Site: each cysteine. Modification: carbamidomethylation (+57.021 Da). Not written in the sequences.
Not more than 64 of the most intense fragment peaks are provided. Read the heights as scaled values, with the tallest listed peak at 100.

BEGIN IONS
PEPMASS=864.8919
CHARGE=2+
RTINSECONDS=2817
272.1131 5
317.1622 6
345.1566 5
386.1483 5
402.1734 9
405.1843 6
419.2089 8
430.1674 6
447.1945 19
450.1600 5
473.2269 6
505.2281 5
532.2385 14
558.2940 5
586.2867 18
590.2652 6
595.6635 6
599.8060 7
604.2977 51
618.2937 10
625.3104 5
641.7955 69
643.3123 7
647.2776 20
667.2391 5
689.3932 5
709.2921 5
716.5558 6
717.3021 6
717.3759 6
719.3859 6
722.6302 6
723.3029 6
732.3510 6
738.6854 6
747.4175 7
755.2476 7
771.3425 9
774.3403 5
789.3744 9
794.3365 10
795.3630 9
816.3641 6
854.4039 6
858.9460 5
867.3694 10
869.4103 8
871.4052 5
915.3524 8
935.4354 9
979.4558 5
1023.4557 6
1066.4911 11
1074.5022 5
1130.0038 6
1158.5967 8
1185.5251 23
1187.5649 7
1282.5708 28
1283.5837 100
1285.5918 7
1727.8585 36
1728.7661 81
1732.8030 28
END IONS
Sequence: AFGGNPPFFFDQNDR 90%
Modified residues: none | Chemical formula: C80H105N21O23 | Calculated mass: 1727.7692 Da | Precursor mass error: +0.0 ppm | Share of listed intensity explained: 35% | Backbone bonds with an ion: 5 of 14 | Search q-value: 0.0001 | Protein match: Ferrichrome-iron receptor (CCNA_01856, A0A0H3C999) | Protein positions: 436-450 | Peptide ends: one end was not made by the enzyme | Order taken from the database: A1-N5, P7-F9, Q12-R15
Annotated peaks: [(430.1674, "b5-NH3"), (447.1945, "b5"), (532.2385, "y4"), (641.7955, "y10++"), (647.2776, "y5"), (771.3425, "b8-NH3"), (794.3365, "y6"), (935.4354, "b9"), (1185.5251, "y9"), (1282.5708, "y10"), (1728.7661, "parent")]

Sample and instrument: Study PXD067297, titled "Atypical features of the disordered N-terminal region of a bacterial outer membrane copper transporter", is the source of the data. This sample is of Caulobacter vibrioides NA1000 origin. Sample details: strain: NA1000; medium: PYE. Enzymatic digestion was performed using trypsin. Acquired on timsTOF Pro.